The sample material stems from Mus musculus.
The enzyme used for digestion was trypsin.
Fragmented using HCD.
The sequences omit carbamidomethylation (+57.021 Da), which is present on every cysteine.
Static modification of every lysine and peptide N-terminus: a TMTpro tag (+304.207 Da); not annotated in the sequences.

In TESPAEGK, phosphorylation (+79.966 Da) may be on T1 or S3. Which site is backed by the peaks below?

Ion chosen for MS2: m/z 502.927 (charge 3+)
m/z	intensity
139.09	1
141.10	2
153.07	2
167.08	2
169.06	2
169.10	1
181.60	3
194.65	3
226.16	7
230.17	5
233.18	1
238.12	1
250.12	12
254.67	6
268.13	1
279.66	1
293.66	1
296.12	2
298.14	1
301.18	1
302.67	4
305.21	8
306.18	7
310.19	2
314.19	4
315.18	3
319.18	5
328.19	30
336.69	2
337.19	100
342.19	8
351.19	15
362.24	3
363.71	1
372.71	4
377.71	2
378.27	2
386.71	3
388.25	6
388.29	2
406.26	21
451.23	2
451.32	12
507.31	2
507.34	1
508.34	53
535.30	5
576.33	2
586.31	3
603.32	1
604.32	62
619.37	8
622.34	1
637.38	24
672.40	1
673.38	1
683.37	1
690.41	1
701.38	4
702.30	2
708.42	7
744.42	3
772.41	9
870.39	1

When tested against b1 at 406.26 and b2 at 535.30, the placement at S3 holds and the placement at T1 does not. Result: site S3, TES(ph)PAEGK.

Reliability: 99%
Annotation: 604.32 b3-H3PO4, 508.34 y2, 637.38 y3, 406.26 b1, 451.32 y1, 772.41 b5-H3PO4, 305.21 intact tag, 619.37 y3-H2O, 708.42 y4, 226.16 y1^2, 254.67 y2^2, 535.30 b2, 701.38 b4-H3PO4, 702.30 b3, 378.27 a1, 507.31 a2, 310.19 y3-H2O^2, 141.10 PA-CO internal, 169.10 PA internal, 298.14 PAE internal, 690.41 y4-H2O, 870.39 b5